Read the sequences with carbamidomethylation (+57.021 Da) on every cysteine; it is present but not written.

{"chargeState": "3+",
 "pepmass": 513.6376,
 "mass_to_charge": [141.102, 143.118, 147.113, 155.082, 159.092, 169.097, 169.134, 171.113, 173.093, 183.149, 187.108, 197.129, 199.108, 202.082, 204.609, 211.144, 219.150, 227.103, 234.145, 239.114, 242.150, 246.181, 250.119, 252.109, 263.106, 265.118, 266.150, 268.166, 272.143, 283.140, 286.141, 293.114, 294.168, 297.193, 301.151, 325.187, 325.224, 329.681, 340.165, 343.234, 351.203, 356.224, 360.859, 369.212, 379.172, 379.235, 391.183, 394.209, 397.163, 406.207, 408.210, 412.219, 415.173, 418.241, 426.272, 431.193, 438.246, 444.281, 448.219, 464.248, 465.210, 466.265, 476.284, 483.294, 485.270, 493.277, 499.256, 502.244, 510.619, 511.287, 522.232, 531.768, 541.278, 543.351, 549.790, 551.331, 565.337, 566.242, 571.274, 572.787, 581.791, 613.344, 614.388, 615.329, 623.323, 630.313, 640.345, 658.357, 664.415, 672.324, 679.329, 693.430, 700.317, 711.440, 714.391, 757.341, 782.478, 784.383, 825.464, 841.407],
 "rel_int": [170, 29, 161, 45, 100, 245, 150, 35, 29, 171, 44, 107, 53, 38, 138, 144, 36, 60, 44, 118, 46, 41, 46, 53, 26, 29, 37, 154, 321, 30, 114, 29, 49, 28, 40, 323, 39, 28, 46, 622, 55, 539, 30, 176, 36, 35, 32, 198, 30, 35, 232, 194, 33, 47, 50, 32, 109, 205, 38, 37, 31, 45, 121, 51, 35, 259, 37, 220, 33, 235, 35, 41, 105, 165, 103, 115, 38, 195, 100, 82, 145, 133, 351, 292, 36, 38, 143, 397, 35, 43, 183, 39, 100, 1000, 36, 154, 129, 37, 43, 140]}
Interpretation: PLNSVFVAPAVTPVK (0.99)
Formula: C73H119N17O19
Calculated monoisotopic mass: 1537.8868 Da
Mass error: +2.7 ppm
Protein match: Cyclic GMP-AMP phosphodiesterase SMPDL3A (Smpdl3a, P70158)
Protein positions: 306-320
Species: Mus musculus
Precursor neutral mass: 1537.891 Da
Order taken from the database: P1-L2
Ions assigned:
141.102	int(AP-CO)
143.118	int(VA-CO)
147.113	y1
169.097	int(AP)
169.134	int(PV-CO)
171.113	int(VA)
183.149	a2
187.108	int(SV)
197.129	int(PV)
199.108	int(TP)
202.082	int(NS)
211.144	b2
246.181	y2
268.166	int(VAP)
283.140	int(NSV-H2O)
297.193	a3
301.151	int(NSV)
325.187	b3
325.224	y3-H2O
343.234	y3
356.224	y7(2+)
369.212	int(PAVT)
394.209	b4-H2O
412.219	b4
426.272	y4-H2O
444.281	y4
448.219	int(NSVF)
466.265	int(PAVTP)
483.294	a5
493.277	b5-H2O
511.287	b5
543.351	y5
565.337	int(PAVTPV)
614.388	y6
640.345	b6-H2O
658.357	b6
693.430	y7-H2O
711.440	y7
782.478	y8

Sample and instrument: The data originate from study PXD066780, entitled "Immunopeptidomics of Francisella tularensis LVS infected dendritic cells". No protease was added before measurement. Acquired on Q Exactive.